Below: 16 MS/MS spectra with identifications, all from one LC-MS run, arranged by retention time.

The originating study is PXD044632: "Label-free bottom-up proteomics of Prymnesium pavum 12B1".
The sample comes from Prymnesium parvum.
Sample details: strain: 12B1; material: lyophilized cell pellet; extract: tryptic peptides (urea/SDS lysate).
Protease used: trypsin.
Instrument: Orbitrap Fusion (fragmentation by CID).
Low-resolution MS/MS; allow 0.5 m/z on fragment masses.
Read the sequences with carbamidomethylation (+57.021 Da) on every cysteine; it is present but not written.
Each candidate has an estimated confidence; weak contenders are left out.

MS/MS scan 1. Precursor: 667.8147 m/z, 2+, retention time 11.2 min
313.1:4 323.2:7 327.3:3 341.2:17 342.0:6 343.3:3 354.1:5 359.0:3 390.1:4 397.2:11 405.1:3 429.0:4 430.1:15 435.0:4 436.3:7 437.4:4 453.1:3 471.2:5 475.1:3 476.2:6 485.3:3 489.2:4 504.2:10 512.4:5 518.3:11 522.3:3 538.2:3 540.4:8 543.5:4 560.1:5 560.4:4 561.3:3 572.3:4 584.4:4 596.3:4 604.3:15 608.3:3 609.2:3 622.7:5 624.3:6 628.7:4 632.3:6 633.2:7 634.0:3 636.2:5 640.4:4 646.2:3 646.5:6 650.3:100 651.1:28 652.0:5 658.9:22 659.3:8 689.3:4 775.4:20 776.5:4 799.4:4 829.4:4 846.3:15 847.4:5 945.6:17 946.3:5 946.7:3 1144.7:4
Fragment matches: 518.3 -> y4 | 646.5 -> y5 | 775.4 -> y6 | 846.3 -> y7 | 945.6 -> y8 | 560.4 -> b7 | 689.3 -> b8 | 829.4 -> y7-NH3 | 799.4 -> b9-H2O | 658.9 -> precursor-H2O^2 | 776.5 -> y6 13C | 847.4 -> y7 13C
Candidate peptides:
  GSSSAVAEQNQTR (confidence 0.90)

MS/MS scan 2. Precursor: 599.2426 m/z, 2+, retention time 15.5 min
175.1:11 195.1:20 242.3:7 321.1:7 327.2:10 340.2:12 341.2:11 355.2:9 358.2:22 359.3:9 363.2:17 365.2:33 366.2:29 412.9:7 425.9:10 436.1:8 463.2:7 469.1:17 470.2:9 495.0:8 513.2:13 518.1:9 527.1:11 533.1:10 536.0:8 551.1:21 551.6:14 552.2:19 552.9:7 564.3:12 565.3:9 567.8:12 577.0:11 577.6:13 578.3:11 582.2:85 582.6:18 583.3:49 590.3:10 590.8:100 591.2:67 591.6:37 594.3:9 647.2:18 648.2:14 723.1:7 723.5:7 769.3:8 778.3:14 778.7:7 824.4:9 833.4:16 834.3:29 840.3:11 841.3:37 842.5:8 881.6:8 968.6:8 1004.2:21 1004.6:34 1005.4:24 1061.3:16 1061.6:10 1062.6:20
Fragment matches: 365.2 -> y3 | 551.1 -> y5 | 840.3 -> y8 | 195.1 -> b2 | 358.2 -> b3 | 647.2 -> b6 | 833.4 -> b8 | 463.2 -> y4-NH3 | 340.2 -> b3-H2O | 590.3 -> precursor-H2O^2 | 591.2 -> precursor-NH3^2
Candidate peptides:
  HGYSSDADSMK (confidence 0.99)

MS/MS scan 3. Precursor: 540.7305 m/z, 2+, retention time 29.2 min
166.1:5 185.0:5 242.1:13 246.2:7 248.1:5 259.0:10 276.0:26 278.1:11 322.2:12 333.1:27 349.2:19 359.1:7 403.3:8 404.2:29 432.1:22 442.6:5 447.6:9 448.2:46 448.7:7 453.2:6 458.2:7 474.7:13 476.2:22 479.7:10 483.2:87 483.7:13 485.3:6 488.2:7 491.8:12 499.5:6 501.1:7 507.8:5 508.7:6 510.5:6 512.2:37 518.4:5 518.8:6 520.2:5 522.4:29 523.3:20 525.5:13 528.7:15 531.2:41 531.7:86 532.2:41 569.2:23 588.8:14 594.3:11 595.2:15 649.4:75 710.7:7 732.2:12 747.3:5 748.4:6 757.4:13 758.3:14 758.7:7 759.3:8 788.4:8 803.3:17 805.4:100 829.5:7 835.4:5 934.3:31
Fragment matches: 278.1 -> y2 | 349.2 -> y3 | 512.2 -> y4 | 649.4 -> y5 | 748.4 -> y6 | 805.4 -> y7 | 403.3 -> y7^2 | 483.2 -> y8^2 | 276.0 -> b2 | 333.1 -> b3 | 432.1 -> b4 | 569.2 -> b5 | 732.2 -> b6 | 803.3 -> b7 | 934.3 -> b8 | 788.4 -> y7-NH3 | 248.1 -> a2 | 531.7 -> precursor-H2O^2
Candidate peptides:
  DCGVHYAMK (confidence 0.99)

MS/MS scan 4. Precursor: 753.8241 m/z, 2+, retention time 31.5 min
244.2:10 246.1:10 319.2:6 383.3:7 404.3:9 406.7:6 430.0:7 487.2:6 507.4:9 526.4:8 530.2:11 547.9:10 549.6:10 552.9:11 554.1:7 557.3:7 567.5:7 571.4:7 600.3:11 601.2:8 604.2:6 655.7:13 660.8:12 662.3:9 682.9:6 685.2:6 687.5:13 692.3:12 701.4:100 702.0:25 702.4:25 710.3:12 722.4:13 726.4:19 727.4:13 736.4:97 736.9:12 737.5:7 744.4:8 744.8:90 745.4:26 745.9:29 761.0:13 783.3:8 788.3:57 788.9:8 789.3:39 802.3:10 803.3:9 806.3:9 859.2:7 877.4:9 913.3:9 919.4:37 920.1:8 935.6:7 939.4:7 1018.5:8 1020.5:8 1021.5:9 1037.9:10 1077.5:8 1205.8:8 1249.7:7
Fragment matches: 246.1 -> y2 | 604.2 -> y6 | 701.4 -> y7 | 788.3 -> y8 | 919.4 -> y9 | 1020.5 -> y10 | 1077.5 -> y11 | 1249.7 -> y13 | 430.0 -> b4 | 487.2 -> b5 | 806.3 -> b8 | 571.4 -> b6-NH3 | 744.8 -> precursor-H2O^2
Candidate peptides:
  QEDGGTMSPSEAAAR (confidence 0.99)

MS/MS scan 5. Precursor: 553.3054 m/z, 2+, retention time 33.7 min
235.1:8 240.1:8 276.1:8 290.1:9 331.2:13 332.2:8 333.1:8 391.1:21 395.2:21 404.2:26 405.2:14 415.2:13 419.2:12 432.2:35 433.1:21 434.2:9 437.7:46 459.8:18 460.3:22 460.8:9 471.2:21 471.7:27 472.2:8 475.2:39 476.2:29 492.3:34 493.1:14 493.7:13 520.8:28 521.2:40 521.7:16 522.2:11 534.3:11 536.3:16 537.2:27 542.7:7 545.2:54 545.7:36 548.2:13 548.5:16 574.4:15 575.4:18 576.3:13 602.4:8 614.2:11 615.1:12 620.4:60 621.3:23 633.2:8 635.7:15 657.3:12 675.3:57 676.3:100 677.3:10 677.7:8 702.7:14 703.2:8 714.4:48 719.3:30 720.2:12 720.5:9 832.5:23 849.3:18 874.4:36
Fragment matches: 290.1 -> y2 | 574.4 -> y5 | 849.3 -> y7 | 240.1 -> b3-NH3 | 404.2 -> y3 or b4
Candidate peptides:
  GKAFKGLNDR (confidence 0.90)

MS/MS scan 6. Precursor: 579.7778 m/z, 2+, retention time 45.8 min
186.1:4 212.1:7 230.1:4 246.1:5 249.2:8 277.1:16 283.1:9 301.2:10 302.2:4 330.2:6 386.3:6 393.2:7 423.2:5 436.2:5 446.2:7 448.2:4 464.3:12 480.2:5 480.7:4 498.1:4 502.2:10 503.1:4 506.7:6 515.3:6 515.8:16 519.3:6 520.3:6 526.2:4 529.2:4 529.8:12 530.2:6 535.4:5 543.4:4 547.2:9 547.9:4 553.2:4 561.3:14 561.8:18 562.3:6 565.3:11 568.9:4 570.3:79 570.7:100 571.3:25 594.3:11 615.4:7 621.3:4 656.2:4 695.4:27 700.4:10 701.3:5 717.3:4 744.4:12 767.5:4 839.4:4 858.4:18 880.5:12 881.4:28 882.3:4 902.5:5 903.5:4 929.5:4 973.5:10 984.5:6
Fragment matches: 246.1 -> y2 | 393.2 -> y3 | 480.2 -> y4 | 594.3 -> y5 | 695.4 -> y6 | 858.4 -> y7 | 929.5 -> y8 | 515.8 -> y9^2 | 230.1 -> b3 | 301.2 -> b4 | 464.3 -> b5 | 565.3 -> b6 | 984.5 -> b10 | 212.1 -> b3-H2O | 283.1 -> b4-H2O | 446.2 -> b5-H2O | 570.7 -> precursor-H2O^2
Candidate peptides:
  GATAYTNSFAR (confidence 0.99)

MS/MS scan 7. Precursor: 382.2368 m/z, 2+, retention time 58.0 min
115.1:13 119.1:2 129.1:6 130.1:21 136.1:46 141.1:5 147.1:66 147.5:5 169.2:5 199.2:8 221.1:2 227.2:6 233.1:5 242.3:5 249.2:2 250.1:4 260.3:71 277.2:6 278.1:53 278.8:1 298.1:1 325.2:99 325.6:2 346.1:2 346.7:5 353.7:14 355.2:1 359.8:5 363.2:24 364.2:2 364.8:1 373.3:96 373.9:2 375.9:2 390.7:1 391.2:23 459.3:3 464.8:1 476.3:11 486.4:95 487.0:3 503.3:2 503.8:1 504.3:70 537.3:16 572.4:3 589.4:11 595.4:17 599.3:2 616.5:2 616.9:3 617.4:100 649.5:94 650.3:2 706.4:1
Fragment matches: 147.1 -> y1 | 260.3 -> y2 | 486.4 -> y4 | 649.5 -> y5 | 325.2 -> y5^2 | 353.7 -> y6^2 | 115.1 -> b2 | 278.1 -> b3 | 391.2 -> b4 | 504.3 -> b5 | 617.4 -> b6 | 129.1 -> y1-H2O | 130.1 -> y1-NH3 | 242.3 -> y2-H2O | 250.1 -> a3 | 363.2 -> a4 | 476.3 -> a5 | 589.4 -> a6 | 136.1 -> imm. Y | 650.3 -> y5 13C
Candidate peptides:
  GGYILIK (confidence 0.99)

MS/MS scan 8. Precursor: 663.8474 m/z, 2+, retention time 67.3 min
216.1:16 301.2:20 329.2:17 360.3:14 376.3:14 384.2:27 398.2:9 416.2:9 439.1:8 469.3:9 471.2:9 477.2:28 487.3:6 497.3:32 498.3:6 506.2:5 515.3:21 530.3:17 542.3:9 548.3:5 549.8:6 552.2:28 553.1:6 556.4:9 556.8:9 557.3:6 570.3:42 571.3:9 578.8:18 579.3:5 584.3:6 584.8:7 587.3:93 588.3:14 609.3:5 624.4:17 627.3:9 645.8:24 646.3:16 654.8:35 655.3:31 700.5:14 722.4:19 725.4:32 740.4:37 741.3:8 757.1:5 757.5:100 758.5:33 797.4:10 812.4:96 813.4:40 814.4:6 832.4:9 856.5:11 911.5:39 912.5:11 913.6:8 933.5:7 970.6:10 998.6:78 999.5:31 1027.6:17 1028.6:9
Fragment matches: 376.3 -> y3 | 477.2 -> y4 | 624.4 -> y5 | 725.4 -> y6 | 812.4 -> y7 | 911.5 -> y8 | 998.6 -> y9 | 556.4 -> y10^2 | 584.8 -> y11^2 | 216.1 -> b3 | 329.2 -> b4 | 416.2 -> b5 | 515.3 -> b6 | 398.2 -> b5-H2O | 497.3 -> b6-H2O | 584.3 -> b7-H2O | 832.4 -> b9-H2O | 933.5 -> b10-H2O | 301.2 -> a4 | 487.3 -> a6 | 654.8 -> precursor-H2O^2 | 498.3 -> b6-H2O 13C | 813.4 -> y7 13C | 912.5 -> y8 13C | 999.5 -> y9 13C
Candidate peptides:
  TGGLSVSTFTTQK (confidence 0.99)

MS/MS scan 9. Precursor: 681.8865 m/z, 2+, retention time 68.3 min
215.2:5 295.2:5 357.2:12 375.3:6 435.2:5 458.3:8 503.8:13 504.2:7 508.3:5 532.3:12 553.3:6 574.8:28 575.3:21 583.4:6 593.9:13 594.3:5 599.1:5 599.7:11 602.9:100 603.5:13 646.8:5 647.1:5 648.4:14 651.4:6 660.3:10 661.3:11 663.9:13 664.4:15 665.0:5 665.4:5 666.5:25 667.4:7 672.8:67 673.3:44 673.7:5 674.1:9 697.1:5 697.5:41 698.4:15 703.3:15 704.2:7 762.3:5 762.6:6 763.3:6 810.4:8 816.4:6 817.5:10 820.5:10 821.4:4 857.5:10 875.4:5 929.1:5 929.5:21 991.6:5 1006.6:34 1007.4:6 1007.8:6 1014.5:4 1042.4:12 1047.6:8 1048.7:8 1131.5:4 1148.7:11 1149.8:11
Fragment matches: 458.3 -> y4 | 697.5 -> y7 | 810.4 -> y8 | 1006.6 -> y10 | 503.8 -> y10^2 | 602.9 -> y12^2 | 357.2 -> b4 | 553.3 -> b6 | 666.5 -> b7 | 763.3 -> b8 | 583.4 -> y6-NH3 | 593.9 -> y12-H2O^2 | 648.4 -> b7-H2O | 816.4 -> b9-H2O | 672.8 -> precursor-H2O^2 | 667.4 -> b7 13C | 698.4 -> y7 13C | 1007.4 -> y10 13C
Candidate peptides:
  SAPTPVLPAAPSVR (confidence 0.90)

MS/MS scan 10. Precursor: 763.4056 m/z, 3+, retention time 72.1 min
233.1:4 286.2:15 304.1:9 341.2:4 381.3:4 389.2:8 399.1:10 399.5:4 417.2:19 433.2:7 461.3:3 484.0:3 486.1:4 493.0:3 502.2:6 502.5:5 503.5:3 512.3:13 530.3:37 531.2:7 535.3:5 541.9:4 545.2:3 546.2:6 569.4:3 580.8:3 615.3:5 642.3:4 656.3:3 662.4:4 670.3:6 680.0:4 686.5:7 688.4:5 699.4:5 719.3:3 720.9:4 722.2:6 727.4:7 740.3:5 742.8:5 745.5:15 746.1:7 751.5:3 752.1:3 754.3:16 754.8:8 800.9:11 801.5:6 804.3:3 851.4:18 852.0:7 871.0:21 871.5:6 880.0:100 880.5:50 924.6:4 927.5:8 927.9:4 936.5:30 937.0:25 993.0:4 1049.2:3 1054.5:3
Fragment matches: 341.2 -> y3 | 535.3 -> y5 | 720.9 -> y13^2 | 800.9 -> y14^2 | 851.4 -> y15^2 | 880.0 -> y16^2 | 936.5 -> y17^2 | 993.0 -> y18^2 | 233.1 -> b2 | 304.1 -> b3 | 417.2 -> b4 | 530.3 -> b5 | 688.4 -> b7 | 871.0 -> y16-H2O^2 | 927.5 -> y17-H2O^2 | 286.2 -> b3-H2O | 399.1 -> b4-H2O | 512.3 -> b5-H2O | 569.4 -> b6-H2O | 670.3 -> b7-H2O | 531.2 -> b5 13C
Candidate peptides:
  MTALIGTCEPIVNQPKPPPPK (confidence 0.99)

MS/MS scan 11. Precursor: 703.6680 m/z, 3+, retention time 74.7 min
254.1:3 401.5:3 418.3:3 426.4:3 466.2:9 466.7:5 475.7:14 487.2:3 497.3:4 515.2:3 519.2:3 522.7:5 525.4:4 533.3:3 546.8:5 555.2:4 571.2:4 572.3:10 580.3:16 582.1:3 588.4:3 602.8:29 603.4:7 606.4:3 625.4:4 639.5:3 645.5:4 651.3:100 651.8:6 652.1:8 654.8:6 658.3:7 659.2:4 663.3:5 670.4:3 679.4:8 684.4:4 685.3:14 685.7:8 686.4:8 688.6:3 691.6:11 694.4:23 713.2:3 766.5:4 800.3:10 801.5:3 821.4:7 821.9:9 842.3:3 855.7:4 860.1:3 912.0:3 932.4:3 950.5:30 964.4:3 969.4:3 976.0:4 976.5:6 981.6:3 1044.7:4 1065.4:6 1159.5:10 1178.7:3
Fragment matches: 679.4 -> y5 | 766.5 -> y6 | 950.5 -> y8 | 475.7 -> y8^2 | 1065.4 -> y9 | 1178.7 -> y10 | 625.4 -> y11^2 | 466.2 -> b10^2 | 1044.7 -> b11 | 1159.5 -> b12 | 580.3 -> b12^2
Candidate peptides:
  ATHTAGGYTALDPSSPM(+15.99)FIR (confidence 0.90)

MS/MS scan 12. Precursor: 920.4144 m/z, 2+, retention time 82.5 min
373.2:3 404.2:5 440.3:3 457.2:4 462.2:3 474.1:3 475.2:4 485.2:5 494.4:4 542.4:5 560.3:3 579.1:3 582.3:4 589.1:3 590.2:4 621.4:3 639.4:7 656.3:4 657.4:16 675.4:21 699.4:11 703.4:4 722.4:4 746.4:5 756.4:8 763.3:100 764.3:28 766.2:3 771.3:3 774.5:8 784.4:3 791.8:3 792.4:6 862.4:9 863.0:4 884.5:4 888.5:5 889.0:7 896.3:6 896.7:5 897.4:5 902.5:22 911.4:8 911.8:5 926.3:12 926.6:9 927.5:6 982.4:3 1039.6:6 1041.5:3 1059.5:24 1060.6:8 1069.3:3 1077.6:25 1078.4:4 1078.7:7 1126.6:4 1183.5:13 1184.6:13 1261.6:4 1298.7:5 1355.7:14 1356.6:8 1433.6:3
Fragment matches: 763.3 -> y7 | 926.3 -> y8 | 1039.6 -> y9 | 1126.6 -> y10 | 1183.5 -> y11 | 1298.7 -> y12 | 1355.7 -> y13 | 485.2 -> b5 | 542.4 -> b6 | 657.4 -> b7 | 1077.6 -> b11 | 1261.6 -> b13 | 746.4 -> y7-NH3 | 639.4 -> b7-H2O | 1059.5 -> b11-H2O | 457.2 -> a5 | 764.3 -> y7 13C | 1060.6 -> b11-H2O 13C | 1356.6 -> y13 13C
Candidate peptides:
  WAGGLGDGSLYPSGM(+15.99)AER (confidence 0.99)

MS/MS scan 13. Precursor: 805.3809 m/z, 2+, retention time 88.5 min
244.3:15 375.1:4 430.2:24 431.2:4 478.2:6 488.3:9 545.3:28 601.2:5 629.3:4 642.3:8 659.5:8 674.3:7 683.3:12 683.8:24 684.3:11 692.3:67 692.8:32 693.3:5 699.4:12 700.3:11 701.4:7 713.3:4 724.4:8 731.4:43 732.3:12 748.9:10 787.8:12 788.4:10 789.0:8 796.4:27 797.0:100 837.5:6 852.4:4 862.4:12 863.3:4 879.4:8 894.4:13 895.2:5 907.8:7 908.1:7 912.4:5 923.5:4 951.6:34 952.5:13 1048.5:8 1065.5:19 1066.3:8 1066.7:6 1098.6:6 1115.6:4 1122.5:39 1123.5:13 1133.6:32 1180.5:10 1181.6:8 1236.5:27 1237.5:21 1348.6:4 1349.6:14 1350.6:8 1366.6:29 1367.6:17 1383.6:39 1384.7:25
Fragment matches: 244.3 -> y2 | 430.2 -> y3 | 674.3 -> y5 | 731.4 -> y6 | 894.4 -> y7 | 951.6 -> y8 | 1122.5 -> y10 | 1236.5 -> y11 | 1383.6 -> y12 | 692.3 -> y12^2 | 748.9 -> y13^2 | 488.3 -> b4 | 659.5 -> b6 | 879.4 -> b8 | 1180.5 -> b11 | 1366.6 -> b12 | 713.3 -> y6-H2O | 683.3 -> y12-H2O^2 | 642.3 -> b6-NH3 | 699.4 -> b7-NH3 | 862.4 -> b8-NH3 | 1348.6 -> b12-H2O | 1349.6 -> b12-NH3 | 545.3 -> y4 or b5 | 1065.5 -> y9 or b10 | 796.4 -> precursor-H2O^2 | 431.2 -> y3 13C | 732.3 -> y6 13C | 863.3 -> b8-NH3 13C | 952.5 -> y8 13C | 1123.5 -> y10 13C | 1181.6 -> b11 13C | 1237.5 -> y11 13C | 1350.6 -> b12-NH3 13C | 1367.6 -> b12 13C | 1384.7 -> y12 13C
Candidate peptides:
  IIFNGNGYGEDWPK (confidence 0.99)

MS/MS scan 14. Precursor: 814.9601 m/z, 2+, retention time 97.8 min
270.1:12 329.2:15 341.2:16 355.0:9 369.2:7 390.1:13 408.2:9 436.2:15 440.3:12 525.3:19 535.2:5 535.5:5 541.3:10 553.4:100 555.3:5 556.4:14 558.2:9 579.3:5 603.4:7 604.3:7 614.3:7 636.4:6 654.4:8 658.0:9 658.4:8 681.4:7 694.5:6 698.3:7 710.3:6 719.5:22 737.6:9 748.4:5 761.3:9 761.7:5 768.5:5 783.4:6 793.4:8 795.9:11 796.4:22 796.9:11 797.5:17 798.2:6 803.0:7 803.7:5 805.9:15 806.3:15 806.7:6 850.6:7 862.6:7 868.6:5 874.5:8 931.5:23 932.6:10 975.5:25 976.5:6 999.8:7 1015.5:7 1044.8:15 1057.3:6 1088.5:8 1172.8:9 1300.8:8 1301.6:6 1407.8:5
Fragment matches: 390.1 -> y4 | 604.3 -> y6 | 719.5 -> y7 | 931.5 -> y9 | 1044.8 -> y10 | 1172.8 -> y11 | 694.5 -> y13^2 | 698.3 -> b7 | 440.3 -> b5-NH3 | 681.4 -> b7-NH3 | 793.4 -> b8-H2O | 1407.8 -> b14-H2O | 805.9 -> precursor-H2O^2 | 932.6 -> y9 13C
Candidate peptides:
  GLATNQLIVDTISVGK (confidence 0.90)

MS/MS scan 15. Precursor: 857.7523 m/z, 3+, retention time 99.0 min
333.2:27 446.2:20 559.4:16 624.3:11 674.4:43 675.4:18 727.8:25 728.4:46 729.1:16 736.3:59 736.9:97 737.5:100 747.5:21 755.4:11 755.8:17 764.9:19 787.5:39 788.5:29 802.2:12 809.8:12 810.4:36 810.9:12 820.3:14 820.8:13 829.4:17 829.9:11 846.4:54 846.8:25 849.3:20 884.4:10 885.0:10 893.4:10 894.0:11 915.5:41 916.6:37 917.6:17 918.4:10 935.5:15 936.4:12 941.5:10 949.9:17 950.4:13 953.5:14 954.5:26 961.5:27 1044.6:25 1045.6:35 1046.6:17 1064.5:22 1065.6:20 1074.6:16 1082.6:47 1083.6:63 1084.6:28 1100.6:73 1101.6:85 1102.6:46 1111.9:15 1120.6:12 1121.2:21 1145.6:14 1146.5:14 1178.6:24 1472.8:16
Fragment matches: 333.2 -> y3 | 446.2 -> y4 | 559.4 -> y5 | 674.4 -> y6 | 787.5 -> y7 | 915.5 -> y8 | 1044.6 -> y9 | 1145.6 -> y10 | 810.4 -> y14^2 | 953.5 -> b9 | 1100.6 -> b10 | 935.5 -> b9-H2O | 1082.6 -> b10-H2O | 1083.6 -> b10-NH3 | 755.4 -> b14-H2O^2 | 736.3 -> y13^2 or b7-NH3 | 675.4 -> y6 13C | 1084.6 -> b10-NH3 13C
Candidate peptides:
  EGIQSTHISFPDNTEQLDLLDAK (confidence 0.90)

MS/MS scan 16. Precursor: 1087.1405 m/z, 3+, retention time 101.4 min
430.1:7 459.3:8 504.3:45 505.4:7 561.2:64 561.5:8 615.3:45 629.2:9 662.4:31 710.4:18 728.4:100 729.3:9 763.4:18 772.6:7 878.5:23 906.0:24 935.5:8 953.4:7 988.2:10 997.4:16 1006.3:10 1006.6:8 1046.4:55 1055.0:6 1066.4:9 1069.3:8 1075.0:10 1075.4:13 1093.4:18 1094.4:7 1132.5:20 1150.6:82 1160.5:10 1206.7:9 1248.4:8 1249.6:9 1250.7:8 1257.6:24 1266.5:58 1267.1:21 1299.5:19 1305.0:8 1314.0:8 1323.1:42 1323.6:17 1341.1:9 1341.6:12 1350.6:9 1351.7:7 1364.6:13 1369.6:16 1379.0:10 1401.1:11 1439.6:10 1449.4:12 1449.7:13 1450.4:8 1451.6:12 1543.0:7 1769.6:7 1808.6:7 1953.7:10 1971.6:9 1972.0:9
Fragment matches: 504.3 -> y4 | 561.2 -> y5 | 662.4 -> y6 | 763.4 -> y7 | 878.5 -> y8 | 1093.4 -> y10 | 1150.6 -> y11 | 1249.6 -> y12 | 1350.6 -> y13 | 1451.6 -> y14 | 906.0 -> y17^2 | 1266.5 -> y23^2 | 1323.1 -> y24^2 | 1401.1 -> y26^2 | 459.3 -> b5 | 615.3 -> b7 | 728.4 -> b8 | 997.4 -> b11 | 1160.5 -> b12 | 1449.7 -> b14 | 1808.6 -> b17 | 1299.5 -> b25^2 | 1379.0 -> b27^2 | 1543.0 -> b30^2 | 1257.6 -> y23-H2O^2 | 710.4 -> b8-H2O | 1046.4 -> b20-H2O^2 | 1075.0 -> b21-H2O^2 | 1341.1 -> b26-H2O^2 | 1369.6 -> b27-H2O^2 | 1006.3 -> b19^2 or y9 | 505.4 -> y4 13C | 729.3 -> b8 13C | 1094.4 -> y10 13C | 1250.7 -> y12 13C | 1351.7 -> y13 13C
Candidate peptides:
  ACGVAGVLPGDYCEPMMTTVGSQDTTGPMTR (confidence 0.99)